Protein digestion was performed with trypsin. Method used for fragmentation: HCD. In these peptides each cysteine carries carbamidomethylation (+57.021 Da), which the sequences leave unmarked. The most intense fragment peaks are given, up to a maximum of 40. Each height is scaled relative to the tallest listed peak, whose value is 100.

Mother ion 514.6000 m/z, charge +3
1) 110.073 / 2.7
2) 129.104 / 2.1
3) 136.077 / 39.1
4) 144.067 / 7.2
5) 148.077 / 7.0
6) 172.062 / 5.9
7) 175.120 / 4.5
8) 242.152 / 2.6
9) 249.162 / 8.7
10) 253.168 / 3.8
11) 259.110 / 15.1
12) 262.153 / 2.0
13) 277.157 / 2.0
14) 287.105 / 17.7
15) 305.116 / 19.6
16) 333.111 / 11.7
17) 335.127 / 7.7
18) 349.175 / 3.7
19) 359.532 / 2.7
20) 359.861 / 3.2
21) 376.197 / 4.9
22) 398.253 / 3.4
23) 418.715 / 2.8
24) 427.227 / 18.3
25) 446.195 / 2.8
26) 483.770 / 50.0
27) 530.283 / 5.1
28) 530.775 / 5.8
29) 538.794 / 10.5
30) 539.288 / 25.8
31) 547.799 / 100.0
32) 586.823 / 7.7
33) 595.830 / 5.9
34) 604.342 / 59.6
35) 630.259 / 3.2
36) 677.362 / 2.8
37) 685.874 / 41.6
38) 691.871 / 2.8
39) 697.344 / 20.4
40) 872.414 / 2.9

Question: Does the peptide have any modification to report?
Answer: Yes. Reportable: acetylation on the N-terminus.

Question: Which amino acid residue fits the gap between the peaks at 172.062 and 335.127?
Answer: Difference 163.065, in line with tyrosine (Y) (residue mass 163.063).

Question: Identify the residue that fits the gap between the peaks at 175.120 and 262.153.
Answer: The distance between the peaks is 87.033, which fits the residue mass of serine (S), 87.032.

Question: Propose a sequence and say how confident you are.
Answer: (+42.01)-EYLQIRPSHNSR
Confidence in the match: 0.90

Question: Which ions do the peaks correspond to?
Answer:
- y9++, 547.799
- y10++, 604.342
- y8++, 483.770
- y11++, 685.874
- immonium Y, 136.077
- y9-NH3++, 539.288
- y6, 697.344
- y7++, 427.227
- y9-H2O++, 538.794
- internal-YL-CO, 249.162
- b2, 335.127
- a1, 144.067
- b1, 172.062
- y10-NH3++, 595.830
- y3, 376.197
- y1, 175.120
- y6++, 349.175
- internal-QIR, 398.253
- y11-NH3++, 677.362
- y7-NH3++, 418.715
- immonium H, 110.073
- internal-LQ, 242.152
- internal-YL, 277.157
- y2, 262.153

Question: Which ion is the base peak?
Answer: The peak at m/z 547.799 is assigned to y9++, which represents the last 9 residues (QIRPSHNSR), charge 2+.